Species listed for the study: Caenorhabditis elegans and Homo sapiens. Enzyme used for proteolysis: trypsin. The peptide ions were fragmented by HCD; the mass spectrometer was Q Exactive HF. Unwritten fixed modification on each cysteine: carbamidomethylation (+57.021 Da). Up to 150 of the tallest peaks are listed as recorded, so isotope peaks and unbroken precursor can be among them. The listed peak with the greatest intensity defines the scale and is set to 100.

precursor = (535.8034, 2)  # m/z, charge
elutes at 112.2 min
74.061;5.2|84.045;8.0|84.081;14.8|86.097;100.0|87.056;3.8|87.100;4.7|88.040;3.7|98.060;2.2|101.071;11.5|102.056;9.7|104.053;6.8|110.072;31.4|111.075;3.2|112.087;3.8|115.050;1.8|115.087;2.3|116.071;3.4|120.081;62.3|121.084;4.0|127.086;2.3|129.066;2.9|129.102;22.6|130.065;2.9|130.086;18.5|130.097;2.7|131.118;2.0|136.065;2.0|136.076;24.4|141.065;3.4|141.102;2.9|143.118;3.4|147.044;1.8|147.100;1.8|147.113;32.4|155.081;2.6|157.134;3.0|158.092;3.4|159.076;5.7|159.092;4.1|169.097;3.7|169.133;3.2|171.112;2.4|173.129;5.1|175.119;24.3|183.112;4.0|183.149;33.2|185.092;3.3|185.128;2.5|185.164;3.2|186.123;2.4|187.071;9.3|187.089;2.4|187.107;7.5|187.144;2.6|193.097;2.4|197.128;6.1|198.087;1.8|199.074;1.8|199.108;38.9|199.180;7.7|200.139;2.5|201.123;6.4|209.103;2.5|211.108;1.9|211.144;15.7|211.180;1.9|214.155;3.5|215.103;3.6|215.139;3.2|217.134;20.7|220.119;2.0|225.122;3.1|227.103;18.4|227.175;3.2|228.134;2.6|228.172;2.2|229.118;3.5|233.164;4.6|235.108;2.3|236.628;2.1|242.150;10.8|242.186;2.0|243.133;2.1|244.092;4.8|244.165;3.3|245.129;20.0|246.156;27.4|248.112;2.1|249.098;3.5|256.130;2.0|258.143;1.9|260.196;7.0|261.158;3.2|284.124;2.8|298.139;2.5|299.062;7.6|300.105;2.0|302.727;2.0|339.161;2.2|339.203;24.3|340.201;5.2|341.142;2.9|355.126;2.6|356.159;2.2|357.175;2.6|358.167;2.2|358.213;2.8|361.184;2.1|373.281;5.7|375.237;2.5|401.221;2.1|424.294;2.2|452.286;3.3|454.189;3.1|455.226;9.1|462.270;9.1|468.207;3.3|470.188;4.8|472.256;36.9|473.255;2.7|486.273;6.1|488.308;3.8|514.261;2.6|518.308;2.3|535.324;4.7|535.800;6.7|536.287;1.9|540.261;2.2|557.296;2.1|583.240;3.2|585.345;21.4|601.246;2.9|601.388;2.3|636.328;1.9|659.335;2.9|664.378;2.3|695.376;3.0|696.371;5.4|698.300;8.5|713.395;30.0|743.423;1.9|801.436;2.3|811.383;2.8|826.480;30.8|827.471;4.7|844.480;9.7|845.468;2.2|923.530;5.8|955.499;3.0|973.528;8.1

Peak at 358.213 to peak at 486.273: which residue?
The gap amounts to 128.060; the matching residue is glutamine (Q) at residue mass 128.059.

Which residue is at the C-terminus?
R = arginine.

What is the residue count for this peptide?
A total of 9 residues.

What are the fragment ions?
175.119 → y_1 +R
246.156 → y_2 +A
472.256 → y_4 +PE
236.628 → y_4²⁺
713.395 → y_6 +QI
826.480 → y_7 +L
923.530 → y_8 +P
462.270 → y_8²⁺
245.129 → b_2 +FP
358.213 → b_3 +L
486.273 → b_4 +Q
158.092 → y_1-NH3
455.226 → y_4-NH3
696.371 → y_6-NH3
340.201 → b_3-H2O
217.134 → a_2
183.149 → internal-PL-CO
199.108 → internal-PE-CO
211.144 → internal-PL
214.155 → internal-LQ-CO
227.103 → internal-PE
242.150 → internal-LQ
298.139 → internal-PEA
339.203 → internal-PLQ
452.286 → internal-PLQI
84.045 → Imm-E-H2O
86.097 → Imm-L/I
101.071 → Imm-Q
102.056 → Imm-E
112.087 → Imm-R-NH3
120.081 → Imm-F
87.100 → Imm-L/I 13C
121.084 → Imm-F 13C
473.255 → y_4 13C

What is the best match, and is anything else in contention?
FPLQIPEAR
Estimated probability: 0.99

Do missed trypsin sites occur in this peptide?
Missed sites: 0.

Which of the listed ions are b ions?
b2, b3 and b4.